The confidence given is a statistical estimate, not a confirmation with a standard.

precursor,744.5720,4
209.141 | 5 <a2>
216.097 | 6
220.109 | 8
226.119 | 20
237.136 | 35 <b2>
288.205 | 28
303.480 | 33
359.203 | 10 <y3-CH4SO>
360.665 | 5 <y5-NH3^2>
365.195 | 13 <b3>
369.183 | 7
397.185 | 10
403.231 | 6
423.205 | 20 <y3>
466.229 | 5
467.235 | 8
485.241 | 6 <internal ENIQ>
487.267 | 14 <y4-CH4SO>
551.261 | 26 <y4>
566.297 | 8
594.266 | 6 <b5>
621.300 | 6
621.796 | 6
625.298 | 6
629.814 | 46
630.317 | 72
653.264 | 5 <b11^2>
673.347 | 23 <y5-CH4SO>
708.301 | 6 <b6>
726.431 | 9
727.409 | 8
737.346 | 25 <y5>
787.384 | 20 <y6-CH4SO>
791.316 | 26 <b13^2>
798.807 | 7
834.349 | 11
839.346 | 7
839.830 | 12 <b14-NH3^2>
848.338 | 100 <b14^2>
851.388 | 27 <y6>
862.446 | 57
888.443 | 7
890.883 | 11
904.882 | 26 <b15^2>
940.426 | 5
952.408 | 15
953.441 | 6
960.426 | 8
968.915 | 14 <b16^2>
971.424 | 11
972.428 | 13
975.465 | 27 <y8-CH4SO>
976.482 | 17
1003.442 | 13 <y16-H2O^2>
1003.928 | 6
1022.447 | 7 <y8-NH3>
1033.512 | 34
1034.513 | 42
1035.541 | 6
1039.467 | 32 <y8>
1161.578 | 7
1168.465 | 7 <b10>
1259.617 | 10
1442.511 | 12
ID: VHQNDNEDTDHFENIQSTNWQTM(+15.99)R, secure, 99%
Mods: oxidation on M23 | Theoretical neutral mass: 2974.2536 Da | Intensity explained: 47% | Backbone bonds with an ion: 14 of 23 | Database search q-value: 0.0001 | Order not fixed by the main ion series: V1-H2, N4-D5, E7-D10, F12-E13, S17-T18, T22-R24

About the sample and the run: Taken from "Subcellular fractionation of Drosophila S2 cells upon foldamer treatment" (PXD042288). The sample analysed here came from Drosophila melanogaster. Experimental condition: material: cultured cells; medium: Schneider's Drosophila medium; time: 48 h. Digested with trypsin. Acquisition: HCD on Q Exactive HF.